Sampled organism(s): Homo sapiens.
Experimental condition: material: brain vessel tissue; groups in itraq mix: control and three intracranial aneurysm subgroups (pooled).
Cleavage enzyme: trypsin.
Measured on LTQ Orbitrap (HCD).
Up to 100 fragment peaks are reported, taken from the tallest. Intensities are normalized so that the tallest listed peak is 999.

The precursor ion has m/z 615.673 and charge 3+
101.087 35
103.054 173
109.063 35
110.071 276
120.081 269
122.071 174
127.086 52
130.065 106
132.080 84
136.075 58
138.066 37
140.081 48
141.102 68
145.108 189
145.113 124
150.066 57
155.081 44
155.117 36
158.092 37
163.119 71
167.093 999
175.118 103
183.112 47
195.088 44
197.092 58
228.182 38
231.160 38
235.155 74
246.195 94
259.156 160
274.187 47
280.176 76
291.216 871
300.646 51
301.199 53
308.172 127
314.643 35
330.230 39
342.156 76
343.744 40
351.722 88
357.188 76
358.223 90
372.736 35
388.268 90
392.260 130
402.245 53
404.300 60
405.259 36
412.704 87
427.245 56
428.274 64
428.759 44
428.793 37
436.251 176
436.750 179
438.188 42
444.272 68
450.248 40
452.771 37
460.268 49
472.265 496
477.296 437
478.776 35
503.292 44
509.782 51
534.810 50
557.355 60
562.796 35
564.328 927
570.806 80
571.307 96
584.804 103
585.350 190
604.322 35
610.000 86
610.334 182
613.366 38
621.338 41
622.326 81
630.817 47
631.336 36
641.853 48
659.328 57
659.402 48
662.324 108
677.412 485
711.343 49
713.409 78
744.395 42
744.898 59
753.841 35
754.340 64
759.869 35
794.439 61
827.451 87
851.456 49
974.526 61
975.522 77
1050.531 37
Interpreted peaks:
y1+	291.216
y2+	477.296
y3+	564.328
y4+	677.412
y5++	436.251
y6++	509.782
y10++	744.395
b1+	259.156
b2+	358.223
b3+	472.265
b4+	585.350
b5+	713.409
b6+	827.451
b7+	974.526
b8++	584.804
y1-NH3+	274.187
y2-NH3+	460.268
y4-H2O+	659.402
y5-H2O++	427.245
y8-NH3++	622.326
a1+	231.160
a2+	330.230
a3+	444.272
a4+	557.355
precursor-NH3+++	610.000
H(cam)I-CO internal	280.176
H(cam)I internal	308.172
FH(cam) internal	342.156
H immonium	110.071
F immonium	120.081
y5++ M+1	436.750
precursor-NH3+++ M+1	610.334
y10++ M+1	744.898
Potential peptides:
  (itraq4)-NVNIQNFH(cam)ISWK(itraq4), 0.90
Modifications: an iTRAQ 4-plex tag on the N-terminus, carbamidomethylation on H8 and an iTRAQ 4-plex tag on K12 | Formula: C79[13C]6H129N23[15N]2O21 | Calculated mass: 1843.9937 Da | Share of listed intensity explained: 54% | Bond coverage: 11 of 11 | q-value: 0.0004 | From protein: Alpha-actinin-1 (ACTN1, P12814) | Residues: 163-174 | Species: Homo sapiens | Observed mass: 1843.997 Da | Order not shown by the fragments: none